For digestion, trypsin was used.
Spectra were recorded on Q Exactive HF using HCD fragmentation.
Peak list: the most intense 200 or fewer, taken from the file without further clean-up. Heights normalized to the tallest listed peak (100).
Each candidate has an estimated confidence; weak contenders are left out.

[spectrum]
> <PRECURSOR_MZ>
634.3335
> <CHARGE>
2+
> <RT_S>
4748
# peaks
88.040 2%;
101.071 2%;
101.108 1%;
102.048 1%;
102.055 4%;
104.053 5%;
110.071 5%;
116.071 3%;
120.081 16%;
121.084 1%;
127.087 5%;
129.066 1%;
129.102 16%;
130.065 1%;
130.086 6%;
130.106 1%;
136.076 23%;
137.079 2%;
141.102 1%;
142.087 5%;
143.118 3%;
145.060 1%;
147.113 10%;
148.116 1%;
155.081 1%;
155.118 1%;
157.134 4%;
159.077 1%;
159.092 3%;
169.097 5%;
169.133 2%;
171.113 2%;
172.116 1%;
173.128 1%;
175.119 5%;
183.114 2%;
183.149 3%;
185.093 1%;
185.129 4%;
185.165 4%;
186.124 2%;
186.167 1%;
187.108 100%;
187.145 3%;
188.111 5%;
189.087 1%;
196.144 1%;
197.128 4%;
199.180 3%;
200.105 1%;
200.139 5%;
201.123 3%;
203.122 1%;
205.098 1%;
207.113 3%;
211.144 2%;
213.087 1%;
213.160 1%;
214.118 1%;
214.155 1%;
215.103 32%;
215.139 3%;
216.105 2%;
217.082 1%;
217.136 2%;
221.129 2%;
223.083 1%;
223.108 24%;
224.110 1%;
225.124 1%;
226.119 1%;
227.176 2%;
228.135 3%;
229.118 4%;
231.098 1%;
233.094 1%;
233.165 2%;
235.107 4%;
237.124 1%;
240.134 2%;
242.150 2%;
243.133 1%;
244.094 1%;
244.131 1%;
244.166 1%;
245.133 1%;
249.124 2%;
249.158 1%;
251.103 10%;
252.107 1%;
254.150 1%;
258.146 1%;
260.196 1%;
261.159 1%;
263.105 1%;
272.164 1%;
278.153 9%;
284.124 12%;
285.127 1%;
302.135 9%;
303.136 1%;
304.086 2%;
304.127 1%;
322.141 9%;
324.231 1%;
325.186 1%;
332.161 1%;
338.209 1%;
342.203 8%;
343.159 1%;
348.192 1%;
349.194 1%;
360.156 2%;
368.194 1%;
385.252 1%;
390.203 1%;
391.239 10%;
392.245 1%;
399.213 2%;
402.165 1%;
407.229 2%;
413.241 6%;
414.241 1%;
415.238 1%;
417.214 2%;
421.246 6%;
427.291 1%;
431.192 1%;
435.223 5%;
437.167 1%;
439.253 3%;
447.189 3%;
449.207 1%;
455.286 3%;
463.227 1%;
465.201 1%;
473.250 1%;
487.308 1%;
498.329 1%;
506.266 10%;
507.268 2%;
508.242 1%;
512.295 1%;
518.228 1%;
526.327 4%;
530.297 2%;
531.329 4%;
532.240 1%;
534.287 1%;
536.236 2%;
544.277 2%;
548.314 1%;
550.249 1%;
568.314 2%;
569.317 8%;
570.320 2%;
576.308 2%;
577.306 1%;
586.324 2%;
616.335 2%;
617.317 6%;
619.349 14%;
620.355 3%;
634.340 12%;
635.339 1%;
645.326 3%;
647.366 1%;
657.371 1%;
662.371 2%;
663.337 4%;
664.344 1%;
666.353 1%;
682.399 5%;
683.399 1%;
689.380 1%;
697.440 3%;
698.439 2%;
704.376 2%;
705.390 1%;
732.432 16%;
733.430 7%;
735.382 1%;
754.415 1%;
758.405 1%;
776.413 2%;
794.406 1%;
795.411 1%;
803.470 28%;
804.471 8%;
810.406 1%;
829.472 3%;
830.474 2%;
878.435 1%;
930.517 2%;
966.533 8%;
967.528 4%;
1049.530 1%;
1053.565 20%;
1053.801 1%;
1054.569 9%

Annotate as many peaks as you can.
88.04 [a1+]; 101.11 [immonium K]; 104.05 [immonium M]; 129.10 [y1-H2O+]; 130.09 [y1-NH3+]; 130.11 [y1-H2O+ isotope]; 136.08 [immonium Y]; 137.08 [immonium Y isotope]; 147.11 [y1+]; 148.12 [y1+ isotope]; 157.13 [internal AI-CO]; 185.13 [internal AI]; 187.11 [a2+]; 188.11 [a2+ isotope]; 199.18 [internal IL-CO]; 201.12 [internal LD-CO]; 207.11 [internal YA-CO]; 215.10 [b2+]; 216.11 [b2+ isotope]; 217.14 [internal LM-CO]; 223.11 [internal SY-CO]; 224.11 [internal SY-CO isotope]; 227.18 [internal IL]; 229.12 [internal LD]; 233.09 [internal SY-H2O]; 235.11 [internal YA]; 245.13 [internal LM]; 251.10 [internal SY]; 252.11 [internal SY isotope]; 278.15 [y2+]; 284.12 [b3-H2O+]; 285.13 [b3-H2O+ isotope]; 302.14 [b3+]; 303.14 [b3+ isotope]; 304.13 [internal SYA-H2O]; 322.14 [internal SYA]; 342.20 [internal ILD]; 348.19 [internal YAI]; 349.19 [internal YAI isotope]; 360.16 [internal DLM]; 391.24 [y3+]; 392.25 [y3+ isotope]; 413.24 [internal AILD]; 414.24 [internal AILD isotope]; 435.22 [internal SYAI]; 447.19 [b4-H2O+]; 455.29 [internal ILDL]; 465.20 [b4+]; 506.27 [y4+]; 507.27 [y4+ isotope]; 508.24 [a5+]; 518.23 [b5-H2O+]; 536.24 [b5+]; 619.35 [y5+]; 620.36 [y5+ isotope]; 732.43 [y6+]; 733.43 [y6+ isotope]; 803.47 [y7+]; 804.47 [y7+ isotope]; 966.53 [y8+]; 1053.57 [y9+]; 1054.57 [y9+ isotope]

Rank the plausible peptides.
DVSYAILDLMK
Reliability: 99%
Could also be: none

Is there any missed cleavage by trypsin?
None.

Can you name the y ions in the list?
y1, y2, y3, y4, y5, y6, y7, y8 and y9.

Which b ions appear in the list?
b2, b3, b4 and b5.

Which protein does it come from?
Penicillin-binding protein 1A (SAMN05192540_1242, A0A1H4LB51, Maribacter dokdonensis), residues 626 to 636 (not unique: other genes encoding it, 1).